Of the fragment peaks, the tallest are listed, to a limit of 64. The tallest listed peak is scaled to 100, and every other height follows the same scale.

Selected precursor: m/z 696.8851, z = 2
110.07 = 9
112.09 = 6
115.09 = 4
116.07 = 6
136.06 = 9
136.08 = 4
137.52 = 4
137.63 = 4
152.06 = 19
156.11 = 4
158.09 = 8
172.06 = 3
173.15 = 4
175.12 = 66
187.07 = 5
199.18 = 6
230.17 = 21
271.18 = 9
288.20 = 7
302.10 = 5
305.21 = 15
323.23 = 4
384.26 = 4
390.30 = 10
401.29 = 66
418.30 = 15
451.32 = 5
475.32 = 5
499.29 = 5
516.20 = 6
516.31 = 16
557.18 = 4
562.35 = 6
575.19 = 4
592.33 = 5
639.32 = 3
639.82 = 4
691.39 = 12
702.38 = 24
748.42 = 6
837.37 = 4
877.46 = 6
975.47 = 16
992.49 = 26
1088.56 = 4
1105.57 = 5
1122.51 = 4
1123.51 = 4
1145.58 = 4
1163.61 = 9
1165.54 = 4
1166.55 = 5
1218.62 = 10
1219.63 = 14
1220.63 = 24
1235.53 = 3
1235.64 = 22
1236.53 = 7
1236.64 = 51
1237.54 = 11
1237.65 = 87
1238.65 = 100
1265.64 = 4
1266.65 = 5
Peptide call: [+304.2071]-LGSEGEDLIR, near certain, 99%
Modified residues: a TMTpro tag on the N-terminus; Elemental formula: C53[13C]7H102N14[15N]2O21; Theoretical neutral mass: 1391.7581 Da; Precursor mass error: -1.8 ppm; Share of listed intensity explained: 40%; Bond coverage: 9 of 9; Protein: Neutral amino acid transporter A (SLC1A4, P43007); Residues: 240-249; Precursor neutral mass: 1391.756 Da; Order not shown by the fragments: none
Assigned peaks: y3 = 401.29 | y1 = 175.12 | b7 = 992.49 | y6 = 702.38 | y9 = 975.47 | y4 = 516.31 | tag ion = 305.21 | b1 = 418.30 | b4 = 691.39 | a1 = 390.30 | y2-17 = 271.18 | y1-17 = 158.09 | y2 = 288.20 | b6 = 877.46 | b3 = 562.35 | imm R-17 = 112.09 | b5 = 748.42 | GED internal = 302.10 | b8 = 1105.57 | b2 = 475.32 | y4-17 = 499.29 | y3-17 = 384.26

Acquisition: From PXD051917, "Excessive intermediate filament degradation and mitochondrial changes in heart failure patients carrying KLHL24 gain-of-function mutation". Source species: Homo sapiens. Digestion: trypsin. Instrument: Orbitrap Exploris 480, HCD.